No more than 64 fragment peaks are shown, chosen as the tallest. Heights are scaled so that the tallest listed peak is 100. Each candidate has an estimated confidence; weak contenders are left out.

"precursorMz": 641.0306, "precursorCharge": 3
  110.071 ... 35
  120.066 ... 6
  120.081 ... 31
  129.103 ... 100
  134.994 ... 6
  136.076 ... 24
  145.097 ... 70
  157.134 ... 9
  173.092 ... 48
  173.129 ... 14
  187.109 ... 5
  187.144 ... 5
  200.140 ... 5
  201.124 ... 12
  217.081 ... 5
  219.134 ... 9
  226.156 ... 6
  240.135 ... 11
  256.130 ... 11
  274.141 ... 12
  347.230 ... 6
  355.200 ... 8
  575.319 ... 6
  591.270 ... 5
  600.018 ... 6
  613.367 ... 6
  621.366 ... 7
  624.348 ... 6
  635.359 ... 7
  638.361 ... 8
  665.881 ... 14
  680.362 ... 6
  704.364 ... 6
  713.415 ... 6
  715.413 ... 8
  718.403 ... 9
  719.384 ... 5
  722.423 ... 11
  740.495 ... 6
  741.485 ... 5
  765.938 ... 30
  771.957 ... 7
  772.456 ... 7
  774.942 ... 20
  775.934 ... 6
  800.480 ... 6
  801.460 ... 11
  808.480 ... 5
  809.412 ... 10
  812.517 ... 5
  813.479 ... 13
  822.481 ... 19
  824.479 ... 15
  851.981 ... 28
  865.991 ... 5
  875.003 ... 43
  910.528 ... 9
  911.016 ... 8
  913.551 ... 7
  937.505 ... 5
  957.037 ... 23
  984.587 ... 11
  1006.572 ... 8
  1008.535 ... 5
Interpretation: TATVLARSIAKEGFEKIS (0.99)
Calculated mass: 1920.0680 Da
Precursor mass error: +1.0 ppm
Explained intensity: 49%
Organism: Homo sapiens
Neutral mass: 1920.070 Da
Order taken from the database: A6-I9, G13-E15, I17-S18
Peak assignments:
  110.071 ... 35 "n/a"
  120.066 ... 6 "n/a"
  120.081 ... 31 "Imm-F"
  129.103 ... 100 "n/a"
  134.994 ... 6 "n/a"
  136.076 ... 24 "n/a"
  145.097 ... 70 "a2"
  157.134 ... 9 "n/a"
  173.092 ... 48 "b2"
  173.129 ... 14 "n/a"
  187.109 ... 5 "n/a"
  187.144 ... 5 "n/a"
  200.140 ... 5 "internal-AK"
  201.124 ... 12 "y2-H2O"
  217.081 ... 5 "n/a"
  219.134 ... 9 "y2"
  226.156 ... 6 "n/a"
  240.135 ... 11 "n/a"
  256.130 ... 11 "b3-H2O"
  274.141 ... 12 "b3"
  347.230 ... 6 "y3"
  355.200 ... 8 "b4-H2O"
  575.319 ... 6 "n/a"
  591.270 ... 5 "n/a"
  600.018 ... 6 "n/a"
  613.367 ... 6 "n/a"
  621.366 ... 7 "b12 2+"
  624.348 ... 6 "n/a"
  635.359 ... 7 "parent-NH3 3+"
  638.361 ... 8 "n/a"
  665.881 ... 14 "n/a"
  680.362 ... 6 "y6"
  704.364 ... 6 "n/a"
  713.415 ... 6 "n/a"
  715.413 ... 8 "n/a"
  718.403 ... 9 "y13 2+"
  719.384 ... 5 "n/a"
  722.423 ... 11 "n/a"
  740.495 ... 6 "n/a"
  741.485 ... 5 "n/a"
  765.938 ... 30 "y14-H2O 2+"
  771.957 ... 7 "n/a"
  772.456 ... 7 "n/a"
  774.942 ... 20 "y14 2+"
  775.934 ... 6 "n/a"
  800.480 ... 6 "n/a"
  801.460 ... 11 "n/a"
  808.480 ... 5 "n/a"
  809.412 ... 10 "y7"
  812.517 ... 5 "n/a"
  813.479 ... 13 "n/a"
  822.481 ... 19 "n/a"
  824.479 ... 15 "y15 2+"
  851.981 ... 28 "b16 2+"
  865.991 ... 5 "y16-H2O 2+"
  875.003 ... 43 "y16 2+"
  910.528 ... 9 "y17 2+"
  911.016 ... 8 "n/a"
  913.551 ... 7 "b9"
  937.505 ... 5 "y8"
  957.037 ... 23 "n/a"
  984.587 ... 11 "b10"
  1006.572 ... 8 "n/a"
  1008.535 ... 5 "y9"

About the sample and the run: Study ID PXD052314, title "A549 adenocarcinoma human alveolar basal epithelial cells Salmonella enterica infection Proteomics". The study covers Escherichia coli and Homo sapiens. Recorded for this sample: strain: A549; material: cells. Digestion: none; peptides measured without protease treatment. The spectra come from Orbitrap Exploris 480, and fragmentation was by HCD.